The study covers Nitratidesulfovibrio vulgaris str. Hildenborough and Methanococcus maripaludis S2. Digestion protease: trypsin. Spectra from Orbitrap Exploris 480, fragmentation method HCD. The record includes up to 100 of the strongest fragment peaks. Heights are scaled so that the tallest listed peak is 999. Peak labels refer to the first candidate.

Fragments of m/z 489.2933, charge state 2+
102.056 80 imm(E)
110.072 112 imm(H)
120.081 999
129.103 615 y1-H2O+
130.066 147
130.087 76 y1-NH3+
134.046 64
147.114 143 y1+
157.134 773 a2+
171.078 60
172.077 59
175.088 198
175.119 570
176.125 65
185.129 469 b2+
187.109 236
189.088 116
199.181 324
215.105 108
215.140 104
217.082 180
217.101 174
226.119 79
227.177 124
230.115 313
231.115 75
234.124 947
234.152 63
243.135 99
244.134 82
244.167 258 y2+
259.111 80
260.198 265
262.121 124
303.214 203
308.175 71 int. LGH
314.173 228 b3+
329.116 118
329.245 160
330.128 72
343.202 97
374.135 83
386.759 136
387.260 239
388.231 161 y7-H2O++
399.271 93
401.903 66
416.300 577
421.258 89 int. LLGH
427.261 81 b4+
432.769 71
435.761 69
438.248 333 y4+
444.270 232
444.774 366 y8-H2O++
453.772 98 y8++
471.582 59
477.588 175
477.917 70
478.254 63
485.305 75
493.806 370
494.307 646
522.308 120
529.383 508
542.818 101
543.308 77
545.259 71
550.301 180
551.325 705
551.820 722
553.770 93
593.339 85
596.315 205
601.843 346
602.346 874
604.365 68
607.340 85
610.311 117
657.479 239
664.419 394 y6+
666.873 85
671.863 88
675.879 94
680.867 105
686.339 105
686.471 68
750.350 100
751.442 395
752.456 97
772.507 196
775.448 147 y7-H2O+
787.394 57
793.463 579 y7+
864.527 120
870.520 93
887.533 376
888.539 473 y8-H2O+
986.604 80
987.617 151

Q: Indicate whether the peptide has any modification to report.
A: No, there is none to report.

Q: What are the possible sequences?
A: ALELLGHPK
How sure: secure, 99%
Probable second peptide in the scan: NFTDVDDKIIKR (3+, m/z 488.60): 175.12 y1+, 262.12 b2+, 303.21 y2+, 416.30 y3+, 529.38 y4+, 657.48 y5+, 772.51 y6+, 887.53 y7+, 986.60 y8+